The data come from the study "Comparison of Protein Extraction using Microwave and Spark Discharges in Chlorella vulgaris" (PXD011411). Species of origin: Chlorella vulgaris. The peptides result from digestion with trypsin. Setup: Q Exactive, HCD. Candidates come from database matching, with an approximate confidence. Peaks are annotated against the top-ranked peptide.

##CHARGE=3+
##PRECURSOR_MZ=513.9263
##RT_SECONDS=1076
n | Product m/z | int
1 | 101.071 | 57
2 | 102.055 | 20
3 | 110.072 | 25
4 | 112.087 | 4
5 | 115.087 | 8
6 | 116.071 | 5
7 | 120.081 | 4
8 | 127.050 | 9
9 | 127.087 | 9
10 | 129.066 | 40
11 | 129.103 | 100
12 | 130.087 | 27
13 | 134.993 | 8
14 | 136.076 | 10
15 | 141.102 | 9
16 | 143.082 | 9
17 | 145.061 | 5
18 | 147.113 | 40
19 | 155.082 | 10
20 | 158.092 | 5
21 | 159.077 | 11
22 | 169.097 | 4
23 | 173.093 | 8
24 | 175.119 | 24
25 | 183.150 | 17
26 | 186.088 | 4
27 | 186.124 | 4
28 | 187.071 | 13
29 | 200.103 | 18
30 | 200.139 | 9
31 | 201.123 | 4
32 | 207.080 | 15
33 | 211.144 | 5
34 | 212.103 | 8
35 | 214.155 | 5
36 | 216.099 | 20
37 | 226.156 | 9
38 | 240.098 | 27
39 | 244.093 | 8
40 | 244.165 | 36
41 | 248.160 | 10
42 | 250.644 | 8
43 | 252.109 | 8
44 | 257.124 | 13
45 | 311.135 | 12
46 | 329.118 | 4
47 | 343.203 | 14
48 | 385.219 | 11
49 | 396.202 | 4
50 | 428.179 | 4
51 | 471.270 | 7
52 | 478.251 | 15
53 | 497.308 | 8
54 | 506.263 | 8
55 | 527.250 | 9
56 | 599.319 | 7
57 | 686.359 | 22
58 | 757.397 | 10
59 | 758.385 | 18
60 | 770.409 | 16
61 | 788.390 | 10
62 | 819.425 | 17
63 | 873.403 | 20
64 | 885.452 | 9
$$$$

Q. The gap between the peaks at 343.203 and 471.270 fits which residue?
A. It works out to 128.067, which fits glutamine (Q) (residue mass 128.059).

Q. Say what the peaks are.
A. 175.119 [y1]; 343.203 [y3]; 471.270 [y4]; 599.319 [y5]; 686.359 [y6]; 757.397 [y7]; 885.452 [y8]; 129.066 [b2]; 257.124 [b3]; 527.250 [b6]; 158.092 [y1-NH3]; 240.098 [b3-NH3]; 101.071 [a2]; 112.087 [immonium R-NH3]

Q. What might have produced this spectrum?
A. GAQQAAQQASQQPAR 0.99

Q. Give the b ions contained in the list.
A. b2, b3 and b6.

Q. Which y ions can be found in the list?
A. y1, y3, y4, y5, y6, y7 and y8.